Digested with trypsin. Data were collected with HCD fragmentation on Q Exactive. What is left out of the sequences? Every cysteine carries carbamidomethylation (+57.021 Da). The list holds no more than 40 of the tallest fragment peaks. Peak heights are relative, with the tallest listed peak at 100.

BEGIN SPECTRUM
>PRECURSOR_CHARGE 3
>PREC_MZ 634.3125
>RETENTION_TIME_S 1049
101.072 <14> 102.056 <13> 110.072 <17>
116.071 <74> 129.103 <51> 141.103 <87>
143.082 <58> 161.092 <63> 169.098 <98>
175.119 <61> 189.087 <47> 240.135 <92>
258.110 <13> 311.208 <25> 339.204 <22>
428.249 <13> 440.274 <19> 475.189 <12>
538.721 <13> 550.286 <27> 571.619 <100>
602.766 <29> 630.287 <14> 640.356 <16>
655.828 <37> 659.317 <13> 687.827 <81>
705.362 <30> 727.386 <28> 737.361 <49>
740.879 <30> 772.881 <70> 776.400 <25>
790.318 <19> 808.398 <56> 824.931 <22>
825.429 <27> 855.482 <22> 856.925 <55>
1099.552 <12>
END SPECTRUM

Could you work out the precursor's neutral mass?
The calculation (m/z − 1.00728) × 3 returns 1899.916 Da.

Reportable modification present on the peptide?
Yes, oxidation on M9.

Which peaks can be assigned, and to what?
y1 +R: 175.12
y3 +HK: 440.27
y5 +AE: 640.36
y6 +S: 727.39
y7 +K: 855.48
y7(2+): 428.25
y9 +ED: 1099.55
y11(2+) +AM[Oxidation]: 659.32
y12(2+) +G: 687.83
y13(2+) +V: 737.36
y14(2+) +A: 772.88
y15(2+) +A: 808.40
y16(2+) +P: 856.93
y16(3+): 571.62
b2 +ST: 189.09
y12-64(2+): 655.83
y13-64(2+): 705.36
y14-64(2+): 740.88
y15-64(2+): 776.40
y16-64(2+): 824.93
a2: 161.09
internal-PA-28: 141.10
internal-AA: 143.08
internal-PA: 169.10
internal-PAA: 240.14
internal-PAAV: 339.20
E immonium: 102.06
H immonium: 110.07
y16-64(2+) iso1: 825.43

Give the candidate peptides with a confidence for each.
STPAAVGAM[Oxidation]EDKSAEHKR (confidence 0.99)